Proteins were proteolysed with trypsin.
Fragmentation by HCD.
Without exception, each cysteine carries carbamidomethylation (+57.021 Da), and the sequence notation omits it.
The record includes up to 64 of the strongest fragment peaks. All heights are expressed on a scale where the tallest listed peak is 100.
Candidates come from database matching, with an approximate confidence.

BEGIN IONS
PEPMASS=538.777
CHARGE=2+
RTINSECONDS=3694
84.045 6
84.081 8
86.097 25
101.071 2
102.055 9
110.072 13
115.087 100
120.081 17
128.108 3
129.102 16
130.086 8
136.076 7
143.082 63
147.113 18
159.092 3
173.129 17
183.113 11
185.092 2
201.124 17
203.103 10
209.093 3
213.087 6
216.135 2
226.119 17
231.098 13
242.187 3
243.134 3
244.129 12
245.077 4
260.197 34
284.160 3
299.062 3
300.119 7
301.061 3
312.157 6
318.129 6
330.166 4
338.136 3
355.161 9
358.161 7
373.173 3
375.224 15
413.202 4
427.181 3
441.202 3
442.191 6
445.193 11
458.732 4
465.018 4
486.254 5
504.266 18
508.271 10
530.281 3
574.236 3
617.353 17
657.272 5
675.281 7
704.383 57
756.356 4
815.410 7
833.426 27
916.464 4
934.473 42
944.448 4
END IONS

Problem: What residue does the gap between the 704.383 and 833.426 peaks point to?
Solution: The spacing of 129.043 matches glutamate (E), whose residue mass is 129.043.

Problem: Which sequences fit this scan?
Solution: [+43.0058]-VTESIEDIK
Certainty: 99%

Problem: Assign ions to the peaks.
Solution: 147.113 is y1, 260.197 is y2, 375.224 is y3, 504.266 is y4, 617.353 is y5, 704.383 is y6, 833.426 is y7, 934.473 is y8, 143.082 is b1, 244.129 is b2, 373.173 is b3, 129.102 is y1-H2O, 130.086 is y1-NH3, 242.187 is y2-H2O, 486.254 is y4-H2O, 815.410 is y7-H2O, 916.464 is y8-H2O, 458.732 is y8-H2O++, 226.119 is b2-H2O, 355.161 is b3-H2O, 442.191 is b4-H2O, 115.087 is a1, 216.135 is a2, 173.129 is SI-CO internal, 183.113 is SI-H2O internal, 201.124 is SI internal, 203.103 is TE-CO internal, 213.087 is TE-H2O internal, 231.098 is TE internal, 243.134 is IE internal, 245.077 is ED internal, 300.119 is TES-H2O internal, 312.157 is ESI-H2O internal, 318.129 is TES internal, 330.166 is ESI internal, 358.161 is IED internal, 445.193 is SIED internal, 84.045 is immonium E-H2O, 84.081 is immonium K-NH3, 86.097 is immonium L/I, 102.055 is immonium E

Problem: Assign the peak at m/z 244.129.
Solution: The ion b2 gives the peak at m/z 244.129; it corresponds to the first 2 residues (VT), charge 1+.

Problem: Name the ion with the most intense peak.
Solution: That's a1 at m/z 115.087, in other words the first residue (V), charge 1+, minus CO.

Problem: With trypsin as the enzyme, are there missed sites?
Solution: No missed cleavages.